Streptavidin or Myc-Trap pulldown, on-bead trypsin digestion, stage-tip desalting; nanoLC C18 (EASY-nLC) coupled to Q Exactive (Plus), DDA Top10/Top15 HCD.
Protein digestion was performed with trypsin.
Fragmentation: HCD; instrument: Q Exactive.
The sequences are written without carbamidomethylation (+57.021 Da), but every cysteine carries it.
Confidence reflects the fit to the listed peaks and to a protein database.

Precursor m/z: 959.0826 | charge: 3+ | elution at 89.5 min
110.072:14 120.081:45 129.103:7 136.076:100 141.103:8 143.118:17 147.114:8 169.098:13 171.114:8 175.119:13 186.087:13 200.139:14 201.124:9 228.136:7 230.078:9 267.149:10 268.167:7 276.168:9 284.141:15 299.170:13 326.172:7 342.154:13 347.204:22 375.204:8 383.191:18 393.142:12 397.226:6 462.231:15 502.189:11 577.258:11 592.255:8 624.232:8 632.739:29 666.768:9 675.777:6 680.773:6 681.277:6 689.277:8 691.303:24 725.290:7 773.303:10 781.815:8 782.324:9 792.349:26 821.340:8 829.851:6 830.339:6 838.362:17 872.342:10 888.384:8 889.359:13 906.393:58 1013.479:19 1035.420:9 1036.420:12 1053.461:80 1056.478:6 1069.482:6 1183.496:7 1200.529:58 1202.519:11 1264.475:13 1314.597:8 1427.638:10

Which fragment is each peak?
mz,ion
136.076,immonium Y
1053.461,y9+
906.393,y8+
1200.529,y10+
120.081,immonium F
632.739,b11++
792.349,y7+
691.303,y6+
347.204,y3+
838.362,b15++
462.231,y4+
110.072,immonium H
200.139,internal NL-CO
186.087,internal AN
1264.475,b11+
175.119,y1+
342.154,b3+
299.170,internal LAN
889.359,y8-NH3+
393.142,internal YND
577.258,y5+
502.189,b4+
872.342,b8+
773.303,b14-NH3++
782.324,b14++ 13C
230.078,internal ND
276.168,y2+
375.204,internal NLF
689.277,b12++
624.232,b11-NH3++
781.815,b14++
888.384,y8-H2O+
592.255,y10-NH3++
1183.496,y10-NH3+
228.136,internal NL
829.851,b15-NH3++
681.277,b12-NH3++ 13C
680.773,b12-NH3++

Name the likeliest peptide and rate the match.
1. GFHCPDGTYNDLANLFFNTNDDATR (0.99)

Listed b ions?
b3, b4, b8, b11, b12, b14 and b15.

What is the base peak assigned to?
You are looking at immonium Y at m/z 136.076, which corresponds to the immonium ion of tyrosine.

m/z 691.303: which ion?
The ion at m/z 691.303 is y6+, corresponding to the last 6 residues (NDDATR), charge 1+.

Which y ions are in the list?
y1, y2, y3, y4, y5, y6, y7, y8, y9 and y10.